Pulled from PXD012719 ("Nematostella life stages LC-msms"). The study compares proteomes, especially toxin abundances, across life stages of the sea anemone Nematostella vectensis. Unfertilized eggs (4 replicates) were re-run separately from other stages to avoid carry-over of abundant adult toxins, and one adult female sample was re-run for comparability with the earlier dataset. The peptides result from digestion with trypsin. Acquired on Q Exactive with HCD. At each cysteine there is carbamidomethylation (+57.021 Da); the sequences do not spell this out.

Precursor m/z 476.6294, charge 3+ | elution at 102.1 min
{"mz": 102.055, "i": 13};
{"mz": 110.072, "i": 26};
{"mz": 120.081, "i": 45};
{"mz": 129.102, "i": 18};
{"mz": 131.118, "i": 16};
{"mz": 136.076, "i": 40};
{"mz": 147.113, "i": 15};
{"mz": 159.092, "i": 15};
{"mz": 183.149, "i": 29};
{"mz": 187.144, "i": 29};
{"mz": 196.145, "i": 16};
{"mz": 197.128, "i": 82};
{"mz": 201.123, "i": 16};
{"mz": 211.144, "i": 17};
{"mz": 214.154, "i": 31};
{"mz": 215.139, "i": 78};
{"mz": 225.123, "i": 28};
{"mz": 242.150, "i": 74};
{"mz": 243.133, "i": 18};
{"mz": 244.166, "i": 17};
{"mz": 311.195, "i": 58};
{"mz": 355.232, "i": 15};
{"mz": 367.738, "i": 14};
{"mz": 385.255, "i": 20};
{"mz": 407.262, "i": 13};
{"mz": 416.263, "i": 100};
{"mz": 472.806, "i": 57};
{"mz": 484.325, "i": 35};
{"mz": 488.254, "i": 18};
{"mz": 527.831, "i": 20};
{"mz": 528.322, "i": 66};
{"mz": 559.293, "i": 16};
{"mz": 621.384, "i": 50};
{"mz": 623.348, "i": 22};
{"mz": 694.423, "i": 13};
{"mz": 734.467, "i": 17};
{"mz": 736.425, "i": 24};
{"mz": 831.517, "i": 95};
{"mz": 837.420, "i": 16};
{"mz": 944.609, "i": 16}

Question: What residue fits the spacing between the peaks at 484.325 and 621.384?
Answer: Spacing 137.059 -> histidine (H), residue mass 137.059.

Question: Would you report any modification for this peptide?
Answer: The answer is no.

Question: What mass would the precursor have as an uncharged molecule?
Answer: 1426.866 Da, found by subtracting 1.00728 from the m/z and multiplying the difference by 3.

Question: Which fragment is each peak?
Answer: a1 (102.055); Imm-H (110.072); y2-H2O (211.144); int LQ-CO (214.154); a2 (215.139); b2-H2O (225.123); int LQ (242.150); b2 (243.133); y5++ (311.195); int LLQ (355.232); y6++ (367.738); y3 (385.255); y7++ (416.263); y8++ (472.806); y4 (484.325); y9-NH3++ (528.322); y5 (621.384); y6 (734.467); y7 (831.517); y8 (944.609)

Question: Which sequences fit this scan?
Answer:
1) ELLQLPLHVRPL, confident

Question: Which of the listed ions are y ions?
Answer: y3, y4, y5, y6, y7 and y8.

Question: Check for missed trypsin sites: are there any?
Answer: None.

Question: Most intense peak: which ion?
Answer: The peak at m/z 416.263 belongs to y7++, i.e. the last 7 residues (PLHVRPL), charge 2+.